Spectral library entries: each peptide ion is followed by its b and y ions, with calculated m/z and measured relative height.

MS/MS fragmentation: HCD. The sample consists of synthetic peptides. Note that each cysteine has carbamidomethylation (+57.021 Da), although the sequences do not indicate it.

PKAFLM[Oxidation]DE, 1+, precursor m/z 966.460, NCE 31
226.1550	0.520 "b2"
297.1921	0.410 "b3"
410.1228	0.490 "y3"
444.2605	0.550 "b4"
523.2068	0.300 "y4"
557.3446	1.000 "b5"
670.2753	0.130 "y5"
704.3800	0.260 "b6"
741.3124	0.150 "y6"
819.4069	0.330 "b7"
869.4073	0.180 "y7"

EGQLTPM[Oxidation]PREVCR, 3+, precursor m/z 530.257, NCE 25
315.1299	0.040 "b3"
408.7109	0.020 "y6++"
482.2286	0.020 "y7++"
530.7549	1.000 "y8++"
581.2788	0.370 "y9++"
637.8209	0.270 "y10++"
701.8501	0.020 "y11++"
730.3608	0.020 "y12++"

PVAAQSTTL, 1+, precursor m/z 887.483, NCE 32
197.1284	0.430 "b2"
233.1496	0.070 "y2"
268.1656	1.000 "b3"
339.2027	0.790 "b4"
467.2613	0.660 "b5"
549.2878	0.080 "y5"
554.2933	0.210 "b6"
655.3409	0.090 "b7"
756.3887	0.120 "b8"

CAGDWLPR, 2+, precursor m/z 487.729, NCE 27
175.1190	0.030 "y1"
232.0750	0.280 "b2"
272.1717	0.360 "y2"
289.0965	0.100 "b3"
385.2558	0.180 "y3"
404.1234	0.100 "b4"
571.3351	0.370 "y4"
590.2028	0.030 "b5"
686.3621	0.120 "y5"
703.2868	0.030 "b6"
743.3835	1.000 "y6"
814.4206	0.200 "y7"

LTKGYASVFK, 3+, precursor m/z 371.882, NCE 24
147.1128	0.190 "y1"
197.1284	0.030 "y3++"
215.1390	0.050 "b2"
240.6445	0.040 "y4++"
276.1630	0.070 "y5++"
294.1812	0.490 "y2"
317.6816	0.020 "b6++"
361.1976	0.010 "b7++"
393.2496	0.170 "y3"
400.2554	0.020 "b4"
450.2529	0.290 "y8++"
480.2816	0.510 "y4"
484.2660	0.010 "b9++"
500.7767	1.000 "y9++"
551.3188	0.180 "y5"
563.3188	0.090 "b5"
634.3559	0.050 "b6"
714.3821	0.060 "y6"
721.3879	0.050 "b7"
771.4036	0.860 "y7"
820.4564	0.020 "b8"

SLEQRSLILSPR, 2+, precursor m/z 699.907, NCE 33
201.1234	0.150 "b2"
272.1717	0.160 "y2"
330.1660	0.040 "b3"
359.2037	0.200 "y3"
407.7245	0.010 "b7++"
464.2665	0.010 "b8++"
471.2982	0.030 "y8++"
472.2878	0.160 "y4"
535.3275	1.000 "y9++"
564.3246	0.010 "b10++"
585.3719	0.140 "y5"
599.8488	0.040 "y10++"
614.3256	0.090 "b5"
698.4559	0.090 "y6"
701.3577	0.030 "b6"
785.4880	0.280 "y7"
814.4418	0.090 "b7"
927.5258	0.170 "b8"
1040.6099	0.190 "b9"
1127.6418	0.210 "b10"

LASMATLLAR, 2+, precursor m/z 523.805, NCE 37
175.1190	0.230 "y1"
185.1284	0.470 "b2"
246.1561	0.080 "y2"
272.1605	0.210 "b3"
359.2401	0.140 "y3"
472.3242	0.190 "y4"
573.3719	0.520 "y5"
644.4090	0.850 "y6"
775.4495	0.270 "y7"
862.4815	1.000 "y8"
933.5186	0.310 "y9"

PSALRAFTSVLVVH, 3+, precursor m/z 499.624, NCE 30
156.0768	1.000 "y1"
185.0921	0.140 "b2"
255.1452	0.390 "y2"
354.2136	0.090 "y3"
372.2136	0.040 "b7++"
422.7374	0.070 "b8++"
466.2534	0.110 "b9++"
467.2976	0.110 "y4"
515.7877	0.180 "b10++"
572.3297	0.150 "b11++"
621.3719	0.050 "y11++"
621.8639	0.040 "b12++"
653.3981	0.050 "y6"
656.8904	0.220 "y12++"
700.4064	0.760 "y13++"
743.4199	0.040 "b7"
931.4996	0.050 "b9"
1030.5680	0.120 "b10"
1143.6521	0.090 "b11"

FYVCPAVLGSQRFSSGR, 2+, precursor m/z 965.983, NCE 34
175.1190	0.370 "y1"
232.1404	0.050 "y2"
311.1390	1.000 "b2"
319.1725	0.050 "y3"
410.2074	0.270 "b3"
491.2467	0.090 "y9++"
553.2729	0.160 "y5"
570.2381	0.080 "b4"
681.3679	0.390 "y13++"
761.3832	0.270 "y14++"
810.9174	0.190 "y15++"
837.3964	0.060 "b7"
892.4490	0.110 "y16++"
981.4861	0.080 "y9"
1094.5702	0.070 "y10"
1361.7284	0.160 "y13"
1521.7590	0.100 "y14"

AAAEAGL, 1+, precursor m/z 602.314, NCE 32
132.1019	0.120 "y1"
143.0815	0.580 "b2"
189.1234	0.330 "y2"
214.1186	0.960 "b3"
260.1605	0.230 "y3"
343.1612	1.000 "b4"
389.2031	0.090 "y4"
414.1983	0.210 "b5"
460.2402	0.060 "y5"
471.2198	0.130 "b6"